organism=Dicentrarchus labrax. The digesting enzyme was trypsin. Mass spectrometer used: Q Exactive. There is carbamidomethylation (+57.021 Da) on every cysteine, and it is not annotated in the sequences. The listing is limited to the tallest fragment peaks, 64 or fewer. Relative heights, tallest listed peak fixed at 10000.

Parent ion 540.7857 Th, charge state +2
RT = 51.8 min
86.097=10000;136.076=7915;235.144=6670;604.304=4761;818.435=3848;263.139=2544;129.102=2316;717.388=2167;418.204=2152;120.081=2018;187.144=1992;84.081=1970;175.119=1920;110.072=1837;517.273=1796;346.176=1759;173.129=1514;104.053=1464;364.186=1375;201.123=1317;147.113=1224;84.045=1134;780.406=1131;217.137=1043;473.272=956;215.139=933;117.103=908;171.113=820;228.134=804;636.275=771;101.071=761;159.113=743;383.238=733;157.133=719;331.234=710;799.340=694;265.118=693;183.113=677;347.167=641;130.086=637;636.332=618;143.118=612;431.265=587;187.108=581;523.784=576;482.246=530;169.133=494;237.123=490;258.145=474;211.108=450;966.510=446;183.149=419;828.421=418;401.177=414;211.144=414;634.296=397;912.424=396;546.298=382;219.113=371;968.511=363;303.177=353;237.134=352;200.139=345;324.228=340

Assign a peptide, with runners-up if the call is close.
VYTLSVAGDR
Est. probability: 99%
Runners-up: none

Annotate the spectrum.
L/I immonium: 86.097
Y immonium: 136.076
int VA-CO: 143.118
int SV-CO: 159.113
int VA: 171.113
int LS-CO: 173.129
y1: 175.119
int LS-H2O: 183.113
int SV: 187.108
int TL-CO: 187.144
int LS: 201.123
int TL: 215.139
int VAG: 228.134
a2: 235.144
int YT-CO: 237.123
int SVA: 258.145
b2: 263.139
int YT: 265.118
b3-H2O: 346.176
y3: 347.167
b3: 364.186
y4-NH3: 401.177
y4: 418.204
y9-H2O++: 482.246
y5: 517.273
y6: 604.304
y7: 717.388
y8: 818.435

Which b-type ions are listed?
b2 and b3.

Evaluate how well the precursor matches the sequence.
Calculation gives m/z 540.7878, hence an error of -4.0 ppm.

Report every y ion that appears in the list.
y1, y3, y4, y5, y6, y7 and y8.

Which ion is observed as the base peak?
m/z 86.097 is assigned as L/I immonium, that is, the immonium ion of leucine or isoleucine.